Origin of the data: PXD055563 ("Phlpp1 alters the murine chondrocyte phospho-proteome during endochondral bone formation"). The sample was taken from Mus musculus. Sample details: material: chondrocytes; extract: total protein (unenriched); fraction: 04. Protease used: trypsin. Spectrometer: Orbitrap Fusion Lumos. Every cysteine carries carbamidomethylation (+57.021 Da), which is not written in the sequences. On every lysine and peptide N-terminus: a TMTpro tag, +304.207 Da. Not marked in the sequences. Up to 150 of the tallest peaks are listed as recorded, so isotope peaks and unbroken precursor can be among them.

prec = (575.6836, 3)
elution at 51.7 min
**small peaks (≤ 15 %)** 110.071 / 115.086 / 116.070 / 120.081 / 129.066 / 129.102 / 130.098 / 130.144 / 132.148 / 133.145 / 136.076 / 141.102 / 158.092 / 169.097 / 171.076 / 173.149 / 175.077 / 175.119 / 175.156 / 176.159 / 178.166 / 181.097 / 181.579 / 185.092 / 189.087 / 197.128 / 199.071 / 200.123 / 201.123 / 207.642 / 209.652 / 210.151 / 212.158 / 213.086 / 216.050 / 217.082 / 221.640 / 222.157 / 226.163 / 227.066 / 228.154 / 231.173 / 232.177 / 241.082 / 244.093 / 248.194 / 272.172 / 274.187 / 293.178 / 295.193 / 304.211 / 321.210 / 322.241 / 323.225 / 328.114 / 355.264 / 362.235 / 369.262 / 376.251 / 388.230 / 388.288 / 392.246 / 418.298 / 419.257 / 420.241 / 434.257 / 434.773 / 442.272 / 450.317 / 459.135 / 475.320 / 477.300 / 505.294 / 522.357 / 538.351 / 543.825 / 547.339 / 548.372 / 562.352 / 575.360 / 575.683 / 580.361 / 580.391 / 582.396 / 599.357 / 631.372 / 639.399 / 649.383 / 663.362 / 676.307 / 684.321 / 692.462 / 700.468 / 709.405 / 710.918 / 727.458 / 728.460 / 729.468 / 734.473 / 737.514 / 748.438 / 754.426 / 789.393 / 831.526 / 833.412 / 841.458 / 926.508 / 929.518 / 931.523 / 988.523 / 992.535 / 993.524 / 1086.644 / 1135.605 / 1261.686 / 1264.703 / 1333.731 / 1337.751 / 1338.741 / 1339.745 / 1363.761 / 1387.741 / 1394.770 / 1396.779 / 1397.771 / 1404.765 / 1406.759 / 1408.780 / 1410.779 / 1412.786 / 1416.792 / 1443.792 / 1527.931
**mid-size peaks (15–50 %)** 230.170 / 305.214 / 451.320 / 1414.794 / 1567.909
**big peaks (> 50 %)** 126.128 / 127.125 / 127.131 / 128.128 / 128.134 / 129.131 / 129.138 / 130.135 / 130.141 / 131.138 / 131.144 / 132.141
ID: KFSDTSK (99%)
Modifications: only the fixed ones
Elemental formula: C59[13C]21H132N12[15N]6O22
Calculated monoisotopic mass: 1724.0290 Da
Cleavages seen: 6 of 6
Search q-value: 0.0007
Protein: RRP12-like protein (Rrp12, Q6P5B0)
Annotation:
* 130.135 = tag reporter
* 132.141 = tag reporter
* 131.144 = tag reporter
* 127.125 = tag reporter
* 128.134 = tag reporter
* 129.131 = tag reporter
* 131.138 = tag reporter
* 130.141 = tag reporter
* 128.128 = tag reporter
* 129.138 = tag reporter
* 126.128 = tag reporter
* 127.131 = tag reporter
* 451.320 = y1
* 305.214 = whole tag
* 639.399 = y3
* 988.523 = y6
* 538.351 = y2
* 543.825 = b4++
* 120.081 = F immonium
* 575.683 = precursor+++
* 841.458 = y5
* 754.426 = y4
* 132.148 = tag reporter
* 130.144 = tag reporter
* 369.262 = b1++
* 1086.644 = b4
* 133.145 = tag reporter
* 737.514 = b1
* 226.163 = y1++